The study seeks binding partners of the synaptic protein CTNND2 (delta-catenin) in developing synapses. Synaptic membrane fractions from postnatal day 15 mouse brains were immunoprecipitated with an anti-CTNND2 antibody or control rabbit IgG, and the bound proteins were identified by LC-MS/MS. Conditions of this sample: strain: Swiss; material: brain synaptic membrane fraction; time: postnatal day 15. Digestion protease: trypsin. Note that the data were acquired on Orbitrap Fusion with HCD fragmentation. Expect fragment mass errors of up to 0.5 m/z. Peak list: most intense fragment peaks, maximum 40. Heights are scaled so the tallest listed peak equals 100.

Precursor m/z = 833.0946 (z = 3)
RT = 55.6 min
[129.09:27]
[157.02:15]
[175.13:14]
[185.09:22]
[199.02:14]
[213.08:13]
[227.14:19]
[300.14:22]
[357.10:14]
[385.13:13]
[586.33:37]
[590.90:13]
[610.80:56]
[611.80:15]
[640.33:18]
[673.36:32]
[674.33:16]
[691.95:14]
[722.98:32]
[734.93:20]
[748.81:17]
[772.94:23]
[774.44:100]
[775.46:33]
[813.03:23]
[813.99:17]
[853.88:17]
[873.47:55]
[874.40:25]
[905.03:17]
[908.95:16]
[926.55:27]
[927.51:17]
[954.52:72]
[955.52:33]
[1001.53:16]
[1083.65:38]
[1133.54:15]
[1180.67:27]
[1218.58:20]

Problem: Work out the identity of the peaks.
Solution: 175.13 -> y1 | 586.33 -> y5 | 673.36 -> y6 | 774.44 -> y7 | 873.47 -> y8 | 1001.53 -> y9 | 1218.58 -> y11 | 954.52 -> b10 | 1180.67 -> b12 | 590.90 -> b12++ | 640.33 -> b13++ | 691.95 -> b14++ | 748.81 -> b15++ | 813.03 -> b16++ | 157.02 -> y1-H2O | 926.55 -> a10 | 357.10 -> b7++ or b3 | 853.88 -> b17-NH3++ or b17-H2O++ | 674.33 -> y6 iso1 | 775.46 -> y7 iso1 | 874.40 -> y8 iso1 | 955.52 -> b10 iso1

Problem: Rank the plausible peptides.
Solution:
- LSRPGMALGAPEVCNQVTSPQSVR: 99%

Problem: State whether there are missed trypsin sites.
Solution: Zero.

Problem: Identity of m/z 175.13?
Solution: At m/z 175.13 the ion is y1, which denotes the last residue (R), charge 1+.

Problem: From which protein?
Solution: R3H domain-containing protein 2 (R3hdm2, Q80TM6), residues 405 to 428.

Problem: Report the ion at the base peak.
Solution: That peak, m/z 774.44, is y7: the last 7 residues (TSPQSVR), charge 1+.